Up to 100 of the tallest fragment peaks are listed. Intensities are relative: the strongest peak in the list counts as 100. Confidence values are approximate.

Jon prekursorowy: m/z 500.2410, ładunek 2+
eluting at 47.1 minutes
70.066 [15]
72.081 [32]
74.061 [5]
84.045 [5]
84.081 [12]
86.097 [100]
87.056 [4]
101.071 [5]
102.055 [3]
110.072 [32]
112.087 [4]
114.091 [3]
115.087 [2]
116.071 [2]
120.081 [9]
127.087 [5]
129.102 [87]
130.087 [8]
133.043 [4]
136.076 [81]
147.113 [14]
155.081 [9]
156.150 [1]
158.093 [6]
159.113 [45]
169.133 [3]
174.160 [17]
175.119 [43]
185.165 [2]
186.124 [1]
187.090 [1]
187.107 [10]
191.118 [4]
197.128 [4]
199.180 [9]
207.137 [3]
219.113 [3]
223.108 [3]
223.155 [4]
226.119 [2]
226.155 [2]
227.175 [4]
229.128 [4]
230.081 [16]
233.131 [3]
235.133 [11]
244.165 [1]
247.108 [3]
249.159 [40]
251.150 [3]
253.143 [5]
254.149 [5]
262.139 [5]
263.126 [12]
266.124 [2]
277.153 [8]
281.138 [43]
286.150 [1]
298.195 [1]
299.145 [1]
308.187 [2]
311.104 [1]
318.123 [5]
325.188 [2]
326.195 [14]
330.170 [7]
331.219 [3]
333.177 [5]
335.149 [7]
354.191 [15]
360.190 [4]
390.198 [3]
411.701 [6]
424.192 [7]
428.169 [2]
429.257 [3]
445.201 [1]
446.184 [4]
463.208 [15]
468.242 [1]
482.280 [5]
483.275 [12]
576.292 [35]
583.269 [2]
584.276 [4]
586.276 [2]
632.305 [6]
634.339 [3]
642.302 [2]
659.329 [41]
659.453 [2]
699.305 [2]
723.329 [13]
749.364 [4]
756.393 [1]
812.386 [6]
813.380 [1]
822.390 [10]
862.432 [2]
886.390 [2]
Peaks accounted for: 86.10 [imm(L/I)], 136.08 [imm(Y)], 175.12 [y1], 659.33 [y5-CH4SO], 249.16 [a2], 576.29 [y4], 463.21 [y3], 723.33 [y5], 822.39 [y6-CH4SO], 277.15 [b2], 335.15 [y2], 424.19 [b3], 158.09 [y1-NH3], 101.07 [imm(Q)], 84.05 [imm(Q-NH3)], 318.12 [y2-NH3], 112.09 [imm(R-NH3)], 360.19 [b3-CH4SO], 446.18 [y3-NH3], 133.04 [imm(C(cam))], 886.39 [y6], 468.24 [prec-CH4SO 2+], 445.20 [y3-H2O]
Top candidate: LYM[Oxidation]LQC[Carbamidomethyl]R
P(correct): 99%
Close rivals: nothing close
Modifications: oxidation on M3 and carbamidomethylation on C6
Formula: C42H70N12O12S2
Error: -0.3 ppm
Share of listed intensity explained: 43%
Cleavages seen: 6 of 6
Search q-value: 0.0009
Measured neutral mass: 998.467 Da

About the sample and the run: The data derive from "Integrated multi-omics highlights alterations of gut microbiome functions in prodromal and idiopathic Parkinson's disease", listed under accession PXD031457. Recorded for this sample: organism: human gut metagenome; material: feces. The proteins were cleaved with trypsin. Source instrument: Q Exactive HF.